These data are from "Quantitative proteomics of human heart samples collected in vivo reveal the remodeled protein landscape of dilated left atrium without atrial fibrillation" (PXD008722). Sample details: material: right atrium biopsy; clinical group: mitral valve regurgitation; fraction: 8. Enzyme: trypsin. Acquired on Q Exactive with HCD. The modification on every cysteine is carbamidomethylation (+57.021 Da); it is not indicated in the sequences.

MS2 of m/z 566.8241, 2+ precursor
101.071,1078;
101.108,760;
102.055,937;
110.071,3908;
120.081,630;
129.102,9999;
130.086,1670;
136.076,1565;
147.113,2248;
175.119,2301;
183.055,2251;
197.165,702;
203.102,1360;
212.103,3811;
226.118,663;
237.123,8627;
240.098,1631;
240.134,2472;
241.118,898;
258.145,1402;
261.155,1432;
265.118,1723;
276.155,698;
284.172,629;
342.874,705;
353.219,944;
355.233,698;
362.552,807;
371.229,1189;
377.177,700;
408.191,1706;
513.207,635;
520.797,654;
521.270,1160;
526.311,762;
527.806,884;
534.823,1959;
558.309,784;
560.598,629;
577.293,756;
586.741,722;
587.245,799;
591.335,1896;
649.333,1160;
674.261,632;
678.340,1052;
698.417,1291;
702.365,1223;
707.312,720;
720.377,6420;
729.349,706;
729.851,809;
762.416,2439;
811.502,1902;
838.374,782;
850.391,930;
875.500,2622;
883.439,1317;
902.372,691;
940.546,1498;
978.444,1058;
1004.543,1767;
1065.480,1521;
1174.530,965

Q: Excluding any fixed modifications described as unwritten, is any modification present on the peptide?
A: Yes (oxidation on M7).

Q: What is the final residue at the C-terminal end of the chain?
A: K, lysine.

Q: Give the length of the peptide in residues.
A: Its length is 9 residues.

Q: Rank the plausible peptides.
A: KEILQIM[Oxidation]NK
Conf.: very high
Alternatives: none found

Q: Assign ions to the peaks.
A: 129.102: y1-H2O, 875.500: y7, 240.134: b2-H2O, 762.416: y6, 147.113: y1, 534.823: p-CH4SO++, 811.502: y7-CH4SO, 1004.543: y8, 408.191: y3, 130.086: y1-NH3, 940.546: y8-CH4SO, 261.155: y2, 258.145: b2, 698.417: y6-CH4SO, 371.229: b3, 521.270: y4, 649.333: y5, 101.071: imm. Q, 353.219: b3-H2O, 102.055: imm. E, 241.118: b2-NH3, 558.309: p-NH3++, 101.108: a1, 355.233: internal ILQ

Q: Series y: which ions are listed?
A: y1, y2, y3, y4, y5, y6, y7 and y8.

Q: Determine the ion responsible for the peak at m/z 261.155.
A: Peak m/z 261.155 -> y2: the last 2 residues (NK), charge 1+.